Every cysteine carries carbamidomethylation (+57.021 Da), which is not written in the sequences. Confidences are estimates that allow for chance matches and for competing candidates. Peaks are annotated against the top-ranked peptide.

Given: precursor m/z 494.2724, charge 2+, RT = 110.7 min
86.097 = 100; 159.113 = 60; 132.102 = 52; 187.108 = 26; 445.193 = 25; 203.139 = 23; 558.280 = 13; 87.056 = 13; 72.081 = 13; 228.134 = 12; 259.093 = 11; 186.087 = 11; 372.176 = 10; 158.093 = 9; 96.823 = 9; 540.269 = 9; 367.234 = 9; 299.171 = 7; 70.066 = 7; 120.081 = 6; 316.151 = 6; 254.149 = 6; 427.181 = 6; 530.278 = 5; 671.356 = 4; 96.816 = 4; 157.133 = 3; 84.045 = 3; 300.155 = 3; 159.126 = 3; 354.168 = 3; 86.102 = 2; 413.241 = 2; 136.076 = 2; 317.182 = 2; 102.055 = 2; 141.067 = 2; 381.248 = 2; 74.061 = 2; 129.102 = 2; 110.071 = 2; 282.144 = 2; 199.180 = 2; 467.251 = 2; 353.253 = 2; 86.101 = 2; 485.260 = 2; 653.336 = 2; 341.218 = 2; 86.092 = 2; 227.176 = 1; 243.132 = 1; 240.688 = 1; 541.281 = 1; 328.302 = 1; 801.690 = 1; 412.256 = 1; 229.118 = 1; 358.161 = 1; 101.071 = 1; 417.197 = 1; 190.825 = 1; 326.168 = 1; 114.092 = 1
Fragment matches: 132.10 is y1 +L; 203.14 is y2 +A; 317.18 is y3 +N; 187.11 is b2 +SV; 316.15 is b3 +E; 445.19 is b4 +E; 558.28 is b5 +I; 671.36 is b6 +L; 114.09 is y1-H2O; 299.17 is y3-H2O; 300.16 is y3-NH3; 412.26 is y4-H2O; 413.24 is y4-NH3; 427.18 is b4-H2O; 540.27 is b5-H2O; 159.11 is a2; 417.20 is a4; 530.28 is a5; 158.09 is int. NA-CO; 186.09 is int. NA; 199.18 is int. IL-CO; 227.18 is int. IL; 228.13 is int. LN; 229.12 is int. VE; 243.13 is int. EI; 259.09 is int. EE; 341.22 is int. ILN; 354.17 is int. EEI-H2O; 358.16 is int. VEE; 372.18 is int. EEI; 485.26 is int. EEIL; 72.08 is imm(V); 84.05 is imm(E-H2O); 86.10 is imm(L/I); 87.06 is imm(N); 102.06 is imm(E)
Candidate peptides:
1. SVEEILNAL [0.99]
Modified residues: none
Molecular formula: C43H74N10O16
Monoisotopic mass: 986.5284 Da
Intensity explained: 85%
Bond coverage: 7 of 8
From protein: Uncharacterized isochorismatase family protein YecD (yecD, P0ADI8)
Position in protein: 180-188
Order taken from the database: S1-V2

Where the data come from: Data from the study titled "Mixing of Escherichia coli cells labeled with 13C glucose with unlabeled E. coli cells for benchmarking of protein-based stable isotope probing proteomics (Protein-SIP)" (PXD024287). The sample under study is from Escherichia coli. Benchmark for protein-based stable isotope probing (Protein-SIP) algorithms. Escherichia coli was grown to near-complete labeling on M9 glucose in which 1% or 10% of the glucose was single-carbon (13C2) or fully labeled (13C1-6) 13C glucose, in triplicate cultures. Labeled cells were then mixed with unlabeled cells at fixed ratios (50% to 99% unlabeled) to test quantification of partial labeling. The sample: strain: K-12; material: cell pellet; medium: M9 minimal medium with glucose. The digestion used trypsin. The instrument was Q Exactive Plus, and the fragmentation method was HCD.